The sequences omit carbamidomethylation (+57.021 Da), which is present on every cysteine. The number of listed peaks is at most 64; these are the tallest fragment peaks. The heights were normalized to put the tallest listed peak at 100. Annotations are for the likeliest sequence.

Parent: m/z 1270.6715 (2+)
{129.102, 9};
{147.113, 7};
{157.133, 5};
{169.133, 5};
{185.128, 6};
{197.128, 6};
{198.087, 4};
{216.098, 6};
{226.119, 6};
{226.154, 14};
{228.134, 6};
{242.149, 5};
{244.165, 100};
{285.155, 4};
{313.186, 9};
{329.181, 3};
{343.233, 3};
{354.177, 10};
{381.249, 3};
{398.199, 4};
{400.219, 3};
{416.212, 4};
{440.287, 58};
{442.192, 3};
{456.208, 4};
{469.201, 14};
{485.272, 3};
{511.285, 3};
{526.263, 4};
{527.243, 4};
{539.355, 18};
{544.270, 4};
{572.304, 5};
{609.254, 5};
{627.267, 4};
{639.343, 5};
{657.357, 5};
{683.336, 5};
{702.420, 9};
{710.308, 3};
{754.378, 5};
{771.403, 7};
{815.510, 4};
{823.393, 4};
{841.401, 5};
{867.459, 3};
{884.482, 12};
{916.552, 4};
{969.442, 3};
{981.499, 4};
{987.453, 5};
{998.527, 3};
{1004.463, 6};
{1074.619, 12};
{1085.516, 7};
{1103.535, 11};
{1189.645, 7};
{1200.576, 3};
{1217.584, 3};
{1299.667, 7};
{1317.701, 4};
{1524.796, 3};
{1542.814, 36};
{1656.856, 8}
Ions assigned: 147.113 is y1+ +K; 244.165 is y2+ +P; 343.233 is y3+ +V; 440.287 is y4+ +P; 539.355 is y5+ +V; 702.420 is y6+ +Y; 916.552 is y8+ +TL; 1074.619 is y10+ +GT; 1189.645 is y11+ +D; 1317.701 is y12+ +Q; 1542.814 is y14+ +PQ; 1656.856 is y15+ +N; 185.128 is b2+ +AL; 313.186 is b3+ +Q; 400.219 is b4+ +S; 544.270 is b6+ +SG; 657.357 is b7+ +L; 771.403 is b8+ +N; 884.482 is b9+ +L; 998.527 is b10+ +N; 129.102 is y1-H2O+; 226.154 is y2-H2O+; 1524.796 is y14-H2O+; 526.263 is b6-H2O+; 527.243 is b6-NH3+; 639.343 is b7-H2O+; 754.378 is b8-NH3+; 867.459 is b9-NH3+; 981.499 is b10-NH3+; 157.133 is a2+; 169.133 is int VP-CO; 197.128 is int VP; 198.087 is int QS-H2O; 216.098 is int QS; 226.119 is int PQ; 228.134 is int LN; 242.149 is int LQ; 285.155 is int GLN; 329.181 is int LQS; 354.177 is int PQQ; 416.212 is int LQSS; 469.201 is int PQQD
Putative IDs:
1. ALQSSGLNLNPQQDGTTLYVPVPK, probability 99%
PTMs: none
Elemental formula: C112H182N30O37
Precursor error: +0.1 ppm
Share of listed intensity explained: 82%
Bond coverage: 18 of 23
Precursor neutral mass: 2539.328 Da

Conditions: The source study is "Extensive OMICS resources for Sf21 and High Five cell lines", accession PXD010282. Species in the dataset: Spodoptera frugiperda and Trichoplusia ni. Sample conditions: strain: Sf21; material: cells; extract: tryptic peptides, high pH reversed-phase prefractionated; method: MaxQuant Andromeda peak list, HCD FTMS. Protease used: trypsin. Charge deconvolution was applied to those fragments whose charge was readable.